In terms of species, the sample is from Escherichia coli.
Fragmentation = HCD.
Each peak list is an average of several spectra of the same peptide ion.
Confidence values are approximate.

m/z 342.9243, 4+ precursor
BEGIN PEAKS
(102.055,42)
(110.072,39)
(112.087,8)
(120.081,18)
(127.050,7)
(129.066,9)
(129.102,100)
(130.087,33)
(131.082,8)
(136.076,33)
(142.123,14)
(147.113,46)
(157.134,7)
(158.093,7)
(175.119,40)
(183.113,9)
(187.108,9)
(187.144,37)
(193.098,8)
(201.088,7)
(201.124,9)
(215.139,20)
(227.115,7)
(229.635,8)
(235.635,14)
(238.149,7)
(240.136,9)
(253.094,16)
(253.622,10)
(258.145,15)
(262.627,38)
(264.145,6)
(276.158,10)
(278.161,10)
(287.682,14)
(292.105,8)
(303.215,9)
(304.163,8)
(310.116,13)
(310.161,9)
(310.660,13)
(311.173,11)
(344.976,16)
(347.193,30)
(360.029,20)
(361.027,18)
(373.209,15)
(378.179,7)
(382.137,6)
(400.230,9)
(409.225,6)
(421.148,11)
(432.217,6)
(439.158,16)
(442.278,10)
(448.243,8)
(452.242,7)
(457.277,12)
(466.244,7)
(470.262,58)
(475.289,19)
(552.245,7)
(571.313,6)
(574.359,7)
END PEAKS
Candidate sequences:
- GDHELNEVKAEK, 0.99
PTMs: none
Matched intensity: 43%
Bonds covered: 8 of 11
Source protein: Proline--tRNA ligase (proS, P16659)
Organism: Escherichia coli
Stretches of unproven order: G1-H3, N6-E7
Annotation:
- y1 +K, 147.113
- y2 +E, 276.158
- y3 +A, 347.193
- y4 +K, 475.289
- y4++, 238.149
- y5 +V, 574.359
- y5++, 287.682
- y7++ +NE, 409.225
- b3 +GDH, 310.116
- b4 +E, 439.158
- b5 +L, 552.245
- y1-H2O, 129.102
- y1-NH3, 130.087
- y2-H2O, 258.145
- y4-H2O, 457.277
- y4-NH3++, 229.635
- b3-H2O, 292.105
- b4-H2O, 421.148
- DHE internal, 382.137
- immonium E, 102.055
- immonium H, 110.072